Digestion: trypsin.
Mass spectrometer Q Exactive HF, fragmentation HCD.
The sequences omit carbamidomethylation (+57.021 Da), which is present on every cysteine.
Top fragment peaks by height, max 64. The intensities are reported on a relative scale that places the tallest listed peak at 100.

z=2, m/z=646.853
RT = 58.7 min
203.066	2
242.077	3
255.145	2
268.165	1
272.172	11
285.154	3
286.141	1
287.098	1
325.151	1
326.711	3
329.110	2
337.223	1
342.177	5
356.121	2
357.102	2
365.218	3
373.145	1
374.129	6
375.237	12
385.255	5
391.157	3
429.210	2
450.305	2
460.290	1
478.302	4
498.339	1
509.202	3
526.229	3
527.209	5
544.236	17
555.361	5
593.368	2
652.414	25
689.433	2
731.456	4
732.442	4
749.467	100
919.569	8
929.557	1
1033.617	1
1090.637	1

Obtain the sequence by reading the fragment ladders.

Precursor record: m/z 646.853 | charge 2+ | neutral mass 1291.691 Da.

y ions read from the C-terminal end; the starting point is water plus a proton (19.018):
y2 272.172: +253.154 = a mass that would fit P + R
y3 385.255: +113.083 = L/I
y4 498.339: +113.084 = L/I
y5 555.361: +57.022 = G
y6 652.414: +97.053 = P
y7 749.467: +97.053 = P
y? 919.569: +170.102 = a mass that would fit A + V, or G + L/I
y? 1033.617: +114.048 = N
y? 1090.637: +57.020 = G
Delta mass, final y ion to intact peptide (MH+): 202.06 = a mass that would fit A + M, or D + S

Series: b; read from: N-terminus; start: a proton (1.007):
b2 203.066: +202.059 = a mass that would fit A + M, or D + S
b4 374.129: +171.063 = a mass that would fit G + N
b? 544.236: +170.107 = a mass that would fit A + V, or G + L/I

That gives [202.059 Da]GN[170.107 Da]PPGLL[253.154 Da]; these steps do not settle the rest. Read L as L or I.

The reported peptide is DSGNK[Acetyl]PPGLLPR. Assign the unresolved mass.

DS accounts for the 202.059 gap (calc. 202.059).
K[Acetyl] accounts for the 170.107 gap (calc. 170.106).
PR accounts for the 253.154 gap (calc. 253.154).
The peptide's calculated mass is 1291.688 Da.

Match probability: 99%
Fragment ions:
y7: 749.47
y6: 652.41
b5: 544.24
y7++: 375.24
y2: 272.17
y8: 919.57
b4: 374.13
y3: 385.26
b5-NH3: 527.21
GNK[Acetyl] internal: 342.18
y5: 555.36
y7-NH3: 732.44
PPGLL internal: 478.30
b5-H2O: 526.23
y6++: 326.71
b3-H2O: 242.08
NK[Acetyl] internal: 285.15
K[Acetyl]PP internal: 365.22
b2: 203.07
y2-NH3: 255.15
b4-H2O: 356.12
SGNK[Acetyl] internal: 429.21
b4-NH3: 357.10
y4: 498.34
y8++: 460.29
K[Acetyl]P internal: 268.17
y10: 1090.64
y9: 1033.62